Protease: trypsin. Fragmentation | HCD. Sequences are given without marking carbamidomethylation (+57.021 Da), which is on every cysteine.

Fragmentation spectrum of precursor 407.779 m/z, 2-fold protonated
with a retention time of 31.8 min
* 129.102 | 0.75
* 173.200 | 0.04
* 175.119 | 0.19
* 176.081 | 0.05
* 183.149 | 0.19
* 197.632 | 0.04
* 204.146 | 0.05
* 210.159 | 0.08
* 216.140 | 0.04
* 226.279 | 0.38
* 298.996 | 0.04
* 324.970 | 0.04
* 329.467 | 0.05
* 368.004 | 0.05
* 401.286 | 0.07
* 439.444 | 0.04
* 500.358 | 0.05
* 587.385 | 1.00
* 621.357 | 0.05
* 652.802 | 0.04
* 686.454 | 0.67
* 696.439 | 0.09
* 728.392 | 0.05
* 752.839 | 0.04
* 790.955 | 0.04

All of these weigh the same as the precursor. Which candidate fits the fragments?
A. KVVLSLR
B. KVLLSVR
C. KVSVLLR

C: KVSVLLR. Matched b and y ions by option: 3 for A, 3 for B and 5 for C.

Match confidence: 0.99
Peak annotations: 587.39 -> y5; 686.45 -> y6; 175.12 -> y1; 210.16 -> b2-H2O; 401.29 -> y3; 500.36 -> y4